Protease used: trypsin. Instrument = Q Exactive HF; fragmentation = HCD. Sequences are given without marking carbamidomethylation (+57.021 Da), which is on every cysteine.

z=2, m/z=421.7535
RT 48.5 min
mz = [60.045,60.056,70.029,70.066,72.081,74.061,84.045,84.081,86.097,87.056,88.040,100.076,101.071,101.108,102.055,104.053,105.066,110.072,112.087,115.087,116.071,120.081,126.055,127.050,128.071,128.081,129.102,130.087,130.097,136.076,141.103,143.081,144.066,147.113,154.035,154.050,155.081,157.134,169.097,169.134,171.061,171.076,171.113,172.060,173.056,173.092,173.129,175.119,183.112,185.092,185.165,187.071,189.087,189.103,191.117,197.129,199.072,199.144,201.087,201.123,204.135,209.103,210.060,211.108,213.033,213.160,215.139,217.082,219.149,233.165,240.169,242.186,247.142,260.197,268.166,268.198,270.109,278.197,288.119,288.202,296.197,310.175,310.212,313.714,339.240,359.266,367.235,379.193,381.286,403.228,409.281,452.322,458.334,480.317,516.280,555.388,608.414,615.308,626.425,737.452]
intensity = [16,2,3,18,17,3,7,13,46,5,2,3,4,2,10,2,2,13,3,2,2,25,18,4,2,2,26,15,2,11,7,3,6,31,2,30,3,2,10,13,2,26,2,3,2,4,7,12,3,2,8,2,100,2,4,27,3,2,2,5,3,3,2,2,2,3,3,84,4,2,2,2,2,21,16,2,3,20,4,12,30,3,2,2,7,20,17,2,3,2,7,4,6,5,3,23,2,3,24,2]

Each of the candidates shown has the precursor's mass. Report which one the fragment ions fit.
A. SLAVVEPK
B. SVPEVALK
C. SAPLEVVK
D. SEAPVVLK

D, SEAPVVLK. Matching b and y ions: 2 for A, 2 for B, 1 for C and 10 for D.

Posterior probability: 99%
Identified fragments: 147.113 (y1+), 260.197 (y2+), 359.266 (y3+), 458.334 (y4+), 555.388 (y5+), 278.197 (y5++), 626.425 (y6+), 313.714 (y6++), 217.082 (b2+), 288.119 (b3+), 129.102 (y1-H2O+), 130.087 (y1-NH3+), 242.186 (y2-H2O+), 737.452 (y7-H2O+), 199.072 (b2-H2O+), 270.109 (b3-H2O+), 60.045 (a1+), 189.087 (a2+), 141.103 (int(AP-CO)), 169.097 (int(AP)), 169.134 (int(PV-CO)), 173.092 (int(EA-CO)), 185.165 (int(VL-CO)), 197.129 (int(PV)), 199.144 (int(VV)), 201.087 (int(EA)), 213.160 (int(VL)), 268.166 (int(APV)), 296.197 (int(PVV)), 367.235 (int(APVV)), 409.281 (int(PVVL)), 70.066 (P immonium), 72.081 (V immonium), 84.045 (E-H2O immonium), 84.081 (K-NH3 immonium), 86.097 (L/I immonium), 101.108 (K immonium), 102.055 (E immonium)